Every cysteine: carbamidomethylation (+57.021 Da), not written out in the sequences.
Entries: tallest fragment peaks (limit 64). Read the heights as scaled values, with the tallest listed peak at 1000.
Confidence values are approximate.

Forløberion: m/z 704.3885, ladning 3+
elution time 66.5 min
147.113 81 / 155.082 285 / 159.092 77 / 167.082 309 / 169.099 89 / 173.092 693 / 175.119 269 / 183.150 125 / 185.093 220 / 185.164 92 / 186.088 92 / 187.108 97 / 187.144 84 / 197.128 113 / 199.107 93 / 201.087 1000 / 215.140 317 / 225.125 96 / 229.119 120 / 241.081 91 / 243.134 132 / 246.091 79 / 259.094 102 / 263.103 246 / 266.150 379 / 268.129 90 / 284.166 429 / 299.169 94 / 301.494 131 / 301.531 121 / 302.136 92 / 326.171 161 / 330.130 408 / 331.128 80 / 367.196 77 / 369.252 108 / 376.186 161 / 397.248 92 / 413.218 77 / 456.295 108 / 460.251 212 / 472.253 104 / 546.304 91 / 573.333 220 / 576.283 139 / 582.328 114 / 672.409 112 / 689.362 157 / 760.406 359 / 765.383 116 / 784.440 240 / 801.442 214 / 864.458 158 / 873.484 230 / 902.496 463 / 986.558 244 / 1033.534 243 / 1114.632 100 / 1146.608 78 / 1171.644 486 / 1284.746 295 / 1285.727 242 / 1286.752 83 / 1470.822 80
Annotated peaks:
147.113 y1 +K
413.218 y3 +EH
576.283 y4 +Y
689.362 y5 +L
760.406 y6 +A
873.484 y7 +I
986.558 y8 +L
1114.632 y9 +Q
1171.644 y10 +G
1284.746 y11 +L
1470.822 y13 +SV
784.440 y14²⁺ +P
201.087 b2 +AE
330.130 b3 +E
173.092 a2
302.136 a3
299.169 internal-LGQ
397.248 internal-PSVL
582.328 internal-PSVLGQ
Suggested sequence: AEELTPSVLGQLIALYEHK (confidence 0.99)
Modified residues: none
Calculated monoisotopic mass: 2110.1310 Da
Mass error: +6.0 ppm
From protein: Glucose-6-phosphate isomerase (pgi, A0ABY6IHD2)
Protein positions: 473-491
Taxon: Streptomyces peucetius
Precursor neutral mass: 2110.144 Da

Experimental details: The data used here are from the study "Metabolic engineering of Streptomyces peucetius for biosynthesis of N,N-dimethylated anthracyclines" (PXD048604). In terms of species, the sample is from Streptomyces peucetius subsp. caesius. Digestion protease: trypsin. How were the spectra acquired? On Q Exactive HF, using HCD.